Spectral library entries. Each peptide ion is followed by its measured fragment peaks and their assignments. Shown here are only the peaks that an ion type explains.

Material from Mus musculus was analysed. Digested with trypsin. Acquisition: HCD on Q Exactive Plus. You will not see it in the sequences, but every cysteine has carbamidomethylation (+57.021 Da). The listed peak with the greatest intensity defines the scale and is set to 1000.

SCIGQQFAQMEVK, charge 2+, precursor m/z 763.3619
120.081=313 = F immonium
129.102=746 = y1-H2O
147.113=567 = y1
248.070=1000 = b2
357.213=553 = y3-H2O
506.265=277 = y4
705.359=410 = y6
852.432=296 = y7
980.478=269 = y8
1165.565=586 = y10
Est. probability: 99%